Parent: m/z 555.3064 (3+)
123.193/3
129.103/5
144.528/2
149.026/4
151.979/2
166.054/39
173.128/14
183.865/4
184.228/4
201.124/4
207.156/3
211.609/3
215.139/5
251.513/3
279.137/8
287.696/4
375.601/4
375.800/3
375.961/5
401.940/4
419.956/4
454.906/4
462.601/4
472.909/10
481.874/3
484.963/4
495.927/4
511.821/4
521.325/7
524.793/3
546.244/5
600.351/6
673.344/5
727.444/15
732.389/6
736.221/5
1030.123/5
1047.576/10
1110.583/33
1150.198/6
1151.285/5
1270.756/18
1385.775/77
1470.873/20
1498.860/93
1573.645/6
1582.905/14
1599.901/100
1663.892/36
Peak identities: [(166.054, "y1+"), (173.128, "a2+"), (201.124, "b2+"), (215.139, "y2-CH4SO+"), (279.137, "y2+"), (521.325, "b9++"), (727.444, "b6+"), (1270.756, "b12+"), (1385.775, "b13+"), (1470.873, "a14+"), (1498.860, "b14+")]
Possible sequences:
- SIERIKVSKASADLM(ox) (confident)
Formula: C70H126N20O24S
Calculated monoisotopic mass: 1662.8975 Da
Error: -0.1 ppm
Species: Homo sapiens
Precursor neutral mass: 1662.897 Da

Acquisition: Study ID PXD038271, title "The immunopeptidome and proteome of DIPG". The biological material was derived from Homo sapiens. Experimental condition: strain: SU-DIPG38; material: cultured cells; health: diffuse intrinsic pontine glioma; medium: tumor stem medium; extract: HLA-A2 peptide pull-down (BB7.2); method: Q Exactive Plus, nanoLC-MS/MS DDA. Protease treatment was omitted before the peptides were measured.